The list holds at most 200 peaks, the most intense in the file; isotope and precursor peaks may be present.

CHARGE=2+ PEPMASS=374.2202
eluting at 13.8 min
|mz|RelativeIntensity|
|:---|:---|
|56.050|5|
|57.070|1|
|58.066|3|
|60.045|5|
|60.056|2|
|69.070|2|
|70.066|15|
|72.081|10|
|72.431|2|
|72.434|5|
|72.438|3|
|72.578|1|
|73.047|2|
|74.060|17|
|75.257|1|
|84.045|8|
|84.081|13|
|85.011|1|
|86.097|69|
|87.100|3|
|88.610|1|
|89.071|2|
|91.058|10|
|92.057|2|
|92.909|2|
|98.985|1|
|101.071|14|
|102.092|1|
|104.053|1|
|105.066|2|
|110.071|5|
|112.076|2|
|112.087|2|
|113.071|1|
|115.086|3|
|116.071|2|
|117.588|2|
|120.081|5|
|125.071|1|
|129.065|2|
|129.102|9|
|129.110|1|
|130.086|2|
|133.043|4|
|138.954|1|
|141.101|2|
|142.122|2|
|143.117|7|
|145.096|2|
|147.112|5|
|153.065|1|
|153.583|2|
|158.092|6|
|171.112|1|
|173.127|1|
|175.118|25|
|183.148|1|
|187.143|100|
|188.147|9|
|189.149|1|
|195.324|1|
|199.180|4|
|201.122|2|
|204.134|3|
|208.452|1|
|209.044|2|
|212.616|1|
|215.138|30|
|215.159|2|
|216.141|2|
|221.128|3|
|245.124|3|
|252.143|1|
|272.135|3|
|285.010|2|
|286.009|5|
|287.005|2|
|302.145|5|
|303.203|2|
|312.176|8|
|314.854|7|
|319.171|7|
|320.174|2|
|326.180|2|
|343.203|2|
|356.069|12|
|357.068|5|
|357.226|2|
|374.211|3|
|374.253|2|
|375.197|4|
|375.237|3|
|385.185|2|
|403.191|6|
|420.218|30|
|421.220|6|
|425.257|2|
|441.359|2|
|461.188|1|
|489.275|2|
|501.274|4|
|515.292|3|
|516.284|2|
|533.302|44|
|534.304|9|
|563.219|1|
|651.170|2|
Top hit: TLITGSR
Conf.: 0.90
Chemical formula: C31H58N10O11
Mass error: -3.7 ppm
Bond coverage: 4 of 6
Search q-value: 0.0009
From protein: Uncharacterized protein (NITMOv2_3628, A0A0K2GGD6)
Location: 261-267
Organism: Nitrospira moscoviensis
Measured neutral mass: 746.426 Da
Residues whose order the peaks leave open: T1-L2, G5-S6
Annotated peaks: 60.045 S immonium; 74.060 a_1; 86.097 L/I immonium; 87.100 L/I immonium isotope; 112.087 R-NH3 immonium; 158.092 y_1-NH3; 175.118 y_1; 187.143 a_2; 188.147 a_2 isotope; 189.149 a_2 2nd isotope; 215.138 b_2; 216.141 b_2 isotope; 245.124 y_2-NH3; 302.145 y_3-NH3; 319.171 y_3; 320.174 y_3 isotope; 403.191 y_4-NH3; 420.218 y_4; 421.220 y_4 isotope; 515.292 y_5-H2O; 533.302 y_5; 534.304 y_5 isotope

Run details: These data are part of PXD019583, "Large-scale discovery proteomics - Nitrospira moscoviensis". The sample originates from Nitrospira moscoviensis. Recorded for this sample: run type: fraction series; strain: M-1; genome: NZ_CP011801.1; material: cells; medium: NOB mineral salts medium with nitrite; setting: membrane bioreactor, steady state; extract: soluble protein fraction, high pH reversed-phase fractionated; fraction: high pH fraction 3. Protease for the digest: trypsin. Source instrument: Q Exactive.